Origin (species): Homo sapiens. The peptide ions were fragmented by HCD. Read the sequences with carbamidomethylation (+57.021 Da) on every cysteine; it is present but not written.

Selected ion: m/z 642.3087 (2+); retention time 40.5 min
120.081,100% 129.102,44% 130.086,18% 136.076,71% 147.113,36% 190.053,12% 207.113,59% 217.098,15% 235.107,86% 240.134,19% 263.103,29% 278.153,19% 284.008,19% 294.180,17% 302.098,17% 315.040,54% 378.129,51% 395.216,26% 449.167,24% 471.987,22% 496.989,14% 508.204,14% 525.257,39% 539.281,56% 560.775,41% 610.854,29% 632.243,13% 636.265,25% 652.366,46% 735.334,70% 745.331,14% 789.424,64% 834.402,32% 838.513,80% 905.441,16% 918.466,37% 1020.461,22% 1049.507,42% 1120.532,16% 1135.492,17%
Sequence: YAMEHLGTSFK
Assignment confidence: very strong
Runners-up: none in contention
Protein match: Prolyl 3-hydroxylase 3 (P3H3, Q8IVL6) | Species: Homo sapiens | Observed mass: 1282.603 Da | Order not fixed by the main ion series: G7-S9
Identified fragments:
- 120.081: imm(F)
- 129.102: y1-18
- 130.086: y1-17
- 136.076: imm(Y)
- 147.113: y1
- 207.113: a2
- 217.098: b2-18
- 235.107: b2
- 294.180: y2
- 395.216: y7^2+
- 525.257: y9^2+
- 539.281: y5
- 560.775: y10^2+
- 632.243: b5
- 652.366: y6
- 745.331: b6
- 789.424: y7
- 918.466: y8
- 1049.507: y9